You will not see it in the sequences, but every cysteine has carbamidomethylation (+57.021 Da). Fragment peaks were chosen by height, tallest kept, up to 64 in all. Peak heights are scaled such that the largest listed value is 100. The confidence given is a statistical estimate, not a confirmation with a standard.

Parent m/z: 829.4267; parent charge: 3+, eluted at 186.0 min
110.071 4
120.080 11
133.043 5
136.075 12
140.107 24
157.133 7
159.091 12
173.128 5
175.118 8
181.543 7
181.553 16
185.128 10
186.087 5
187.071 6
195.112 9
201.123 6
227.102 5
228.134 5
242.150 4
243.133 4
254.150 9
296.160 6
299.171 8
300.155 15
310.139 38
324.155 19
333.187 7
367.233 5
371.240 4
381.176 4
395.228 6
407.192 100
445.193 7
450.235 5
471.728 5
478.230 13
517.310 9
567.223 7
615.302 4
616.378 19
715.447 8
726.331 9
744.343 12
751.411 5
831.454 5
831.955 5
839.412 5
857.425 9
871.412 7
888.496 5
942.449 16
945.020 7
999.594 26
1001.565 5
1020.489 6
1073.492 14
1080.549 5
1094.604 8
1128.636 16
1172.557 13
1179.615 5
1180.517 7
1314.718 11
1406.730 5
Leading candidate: YMHSGPVVAMVWEGLNVVK[Propionyl]TGR
Confidence: 90%
Molecular formula: C112H176N30O30S2
Theoretical neutral mass: 2485.2610 Da
Precursor mass error: -1.1 ppm
Share of listed intensity explained: 34%
Bonds covered: 11 of 21
Order taken from the database: Y1-V8, G14-N16, T20-G21
Explained peaks:
y1+	175.118
y3+	333.187
y4+	517.310
y5+	616.378
y6+	715.447
y9+	999.594
y10+	1128.636
y11+	1314.718
b8+	871.412
b9+	942.449
b9++	471.728
b10+	1073.492
b11+	1172.557
b13++	744.343
internal GPV	254.150
internal EGL	300.155
internal PVVA	367.233
imm. H	110.071
imm. Y	136.075
imm. W	159.091

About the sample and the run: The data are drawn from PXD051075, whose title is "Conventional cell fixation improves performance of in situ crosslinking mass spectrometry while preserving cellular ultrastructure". Species in the dataset: Escherichia coli and Homo sapiens. The study tests whether pre-fixing cells with 4% formaldehyde, optionally followed by Triton X-100 permeabilization, preserves cell structure and improves in situ protein labeling and crosslinking for crosslinking mass spectrometry. These runs are monovalent NHS-ester labeling experiments in A549 lung carcinoma cells, comparing live cells with formaldehyde-fixed and fixed plus permeabilized cells, to measure the percent of the proteome labeled. The digest was prepared with trypsin. Recorded with HCD fragmentation (instrument: Orbitrap Eclipse).